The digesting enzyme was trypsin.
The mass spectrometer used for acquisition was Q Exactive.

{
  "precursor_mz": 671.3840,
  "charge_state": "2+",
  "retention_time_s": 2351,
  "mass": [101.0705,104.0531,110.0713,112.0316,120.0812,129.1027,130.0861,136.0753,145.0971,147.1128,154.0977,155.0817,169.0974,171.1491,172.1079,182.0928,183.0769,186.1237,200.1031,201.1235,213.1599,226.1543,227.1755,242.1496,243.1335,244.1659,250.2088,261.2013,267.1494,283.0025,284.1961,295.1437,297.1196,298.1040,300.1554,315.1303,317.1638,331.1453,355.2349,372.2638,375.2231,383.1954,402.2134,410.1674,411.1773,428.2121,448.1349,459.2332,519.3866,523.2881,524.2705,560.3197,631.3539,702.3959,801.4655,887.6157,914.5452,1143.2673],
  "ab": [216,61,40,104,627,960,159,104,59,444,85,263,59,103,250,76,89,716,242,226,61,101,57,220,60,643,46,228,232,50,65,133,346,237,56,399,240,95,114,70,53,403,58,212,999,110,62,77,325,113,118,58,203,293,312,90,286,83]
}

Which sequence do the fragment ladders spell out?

The precursor ion (m/z 671.3840, charge 2+) has a neutral mass of 1340.753 Da.

We read the y series from the C-terminus, starting from water plus a proton (19.018):
y1 147.1128: +128.0950 = K
y2 244.1659: +97.0531 = P
y3 372.2638: +128.0979 = K
y5 560.3197: +188.0559 = tentatively G + M, order unknown
y6 631.3539: +71.0342 = A
y7 702.3959: +71.0420 = A
y8 801.4655: +99.0696 = V
y9 914.5452: +113.0797 = L/I
MH+ exceeds the last y ion by 427.22, corresponding to a gap of unknown composition

b ladder, read from the N-terminal end, beginning with a proton (1.007):
b2 200.1031: +199.0958 = tentatively A + Q, order unknown
b3 315.1303: +115.0272 = D
b4 428.2121: +113.0818 = L/I

That gives <199.0958>DLLVAA<188.0559>KPK; these steps do not settle the rest. Mass does not tell L from I, so L stands for either.

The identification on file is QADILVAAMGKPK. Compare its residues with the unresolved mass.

- QA: calculated 199.096, observed 199.0958
- MG: calculated 188.062, observed 188.0559
Total: 1340.749 Da calculated, 1340.753 Da from the precursor.

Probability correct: 99%
Peak identities: y_1 +K 147.1128 | y_2 +P 244.1659 | y_3 +K 372.2638 | y_5 +MG 560.3197 | y_6 +A 631.3539 | y_7 +A 702.3959 | y_8 +V 801.4655 | y_9 +L 914.5452 | b_2 +QA 200.1031 | b_3 +D 315.1303 | b_4 +I 428.2121 | y_1-18 129.1027 | y_1-17 130.0861 | y_2-18 226.1543 | y_3-17 355.2349 | b_2-18 182.0928 | b_2-17 183.0769 | b_3-18 297.1196 | b_3-17 298.1040 | b_5-18 523.2881 | b_5-17 524.2705 | a_1 101.0705 | a_2 172.1079 | int VAA 242.1496 | int LVA 284.1961 | int ADI 300.1554 | int MGK 317.1638 | int AAMG 331.1453 | imm M 104.0531